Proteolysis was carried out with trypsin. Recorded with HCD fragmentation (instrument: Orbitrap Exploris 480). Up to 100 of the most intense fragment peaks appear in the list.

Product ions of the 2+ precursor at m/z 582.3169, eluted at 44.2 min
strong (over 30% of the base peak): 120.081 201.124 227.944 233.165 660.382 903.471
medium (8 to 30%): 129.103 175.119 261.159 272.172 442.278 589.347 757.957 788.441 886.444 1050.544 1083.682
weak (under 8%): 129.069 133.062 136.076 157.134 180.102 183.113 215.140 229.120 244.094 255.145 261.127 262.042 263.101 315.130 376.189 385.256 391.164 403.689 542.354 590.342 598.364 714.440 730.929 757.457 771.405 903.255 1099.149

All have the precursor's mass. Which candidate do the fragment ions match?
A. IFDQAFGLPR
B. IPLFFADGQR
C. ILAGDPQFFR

A, sequence IFDQAFGLPR.

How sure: near certain, 99%
Peak labels:
120.081 → immonium F
175.119 → y1
233.165 → a2
244.094 → internal DQ
255.145 → y2-17
261.159 → b2
263.101 → internal FD
272.172 → y2
315.130 → internal DQA
376.189 → b3
385.256 → y3
391.164 → internal FDQ
442.278 → y4
589.347 → y5
660.382 → y6
788.441 → y7
886.444 → y8-17
903.471 → y8
1050.544 → y9